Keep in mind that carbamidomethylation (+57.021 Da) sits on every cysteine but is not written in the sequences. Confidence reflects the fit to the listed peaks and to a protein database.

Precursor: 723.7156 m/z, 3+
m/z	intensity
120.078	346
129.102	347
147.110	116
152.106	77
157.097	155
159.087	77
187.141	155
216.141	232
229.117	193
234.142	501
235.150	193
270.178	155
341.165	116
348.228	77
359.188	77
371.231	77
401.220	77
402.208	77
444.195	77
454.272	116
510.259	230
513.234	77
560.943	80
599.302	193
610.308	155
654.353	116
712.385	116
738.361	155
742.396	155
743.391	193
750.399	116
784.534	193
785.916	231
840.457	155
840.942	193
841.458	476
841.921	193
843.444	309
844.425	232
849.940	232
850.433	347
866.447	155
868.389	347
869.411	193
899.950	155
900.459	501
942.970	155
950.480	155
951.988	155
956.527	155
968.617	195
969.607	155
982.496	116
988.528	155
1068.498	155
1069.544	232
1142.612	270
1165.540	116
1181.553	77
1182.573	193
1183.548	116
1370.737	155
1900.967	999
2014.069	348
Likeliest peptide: GVITTQAENIWLHMDIISK (fairly confident, 90%)
Elemental formula: C97H157N25O29S
Calculated monoisotopic mass: 2168.1300 Da
Precursor mass error: -2.3 ppm
Explained intensity: 21%
Backbone bonds with an ion: 8 of 18
Neutral mass: 2168.125 Da
Stretches of unproven order: G1-V2, T5-I10, H13-I17
Ion assignments:
a2: 129.102
y1: 147.110
b2: 157.097
y2: 234.142
b3: 270.178
b4: 371.231
b5-H2O: 454.272
b7-NH3: 654.353
y7: 843.444
y15^2+: 899.950
y16^2+: 950.480
y8: 956.527
y9: 1142.612

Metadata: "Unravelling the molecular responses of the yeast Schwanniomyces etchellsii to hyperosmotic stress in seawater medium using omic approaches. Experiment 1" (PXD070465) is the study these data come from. Recorded for this sample: organism: Schwanniomyces etchellsii; strain: CECT 11406; material: yeast cells. Digestion: trypsin. The measurements were made on TripleTOF 6600+.